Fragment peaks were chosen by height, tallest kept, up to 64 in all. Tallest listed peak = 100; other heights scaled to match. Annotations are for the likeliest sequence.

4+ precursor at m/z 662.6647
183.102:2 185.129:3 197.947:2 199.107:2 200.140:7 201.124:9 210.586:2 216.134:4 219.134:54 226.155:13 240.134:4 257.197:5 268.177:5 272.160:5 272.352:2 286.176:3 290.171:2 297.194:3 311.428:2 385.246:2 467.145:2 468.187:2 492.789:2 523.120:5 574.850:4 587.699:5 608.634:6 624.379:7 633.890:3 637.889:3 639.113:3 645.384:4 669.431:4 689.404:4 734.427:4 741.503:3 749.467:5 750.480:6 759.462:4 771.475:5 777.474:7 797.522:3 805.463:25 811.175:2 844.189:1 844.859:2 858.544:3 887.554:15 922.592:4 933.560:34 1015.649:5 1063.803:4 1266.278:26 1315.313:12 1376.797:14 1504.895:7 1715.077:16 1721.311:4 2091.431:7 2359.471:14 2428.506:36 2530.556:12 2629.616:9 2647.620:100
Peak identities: 219.134 y2; 290.171 y3; 759.462 y7; 887.554 y8; 1015.649 y9; 750.480 y13^2; 1715.077 y15; 734.427 b6; 805.463 b7; 933.560 b8; 574.850 b10^2; 624.379 b11^2; 1376.797 b12; 1504.895 b13; 587.699 b15^3; 2530.556 b22; 844.189 b22^3; 201.124 y2-H2O; 272.160 y3-H2O; 385.246 y4-H2O; 268.177 b2-NH3; 645.384 b5-H2O; 777.474 a7; 2647.620 precursor; 185.129 internal LA; 200.140 internal AK; 216.134 internal KS; 257.197 internal KK; 286.176 internal LAT
First choice: KRKYSAAKSKVEKKKKEKVLATV, firm, 99%
Modified residues: none
Elemental formula: C119H215N35O32
Precursor mass error: +0.9 ppm
Matched intensity: 64%
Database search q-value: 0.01
Taxon: Homo sapiens
Measured neutral mass: 2646.630 Da

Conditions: Sample species: Homo sapiens. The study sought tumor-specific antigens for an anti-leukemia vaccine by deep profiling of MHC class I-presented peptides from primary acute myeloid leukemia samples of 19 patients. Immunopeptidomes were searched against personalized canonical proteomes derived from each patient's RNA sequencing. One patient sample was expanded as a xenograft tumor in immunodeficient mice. Conditions of this sample: material: leukemic blasts; clinical group: acute myeloid leukemia; extract: MHC class I peptides. No protease was added before measurement. The mass spectrometer was Q Exactive HF.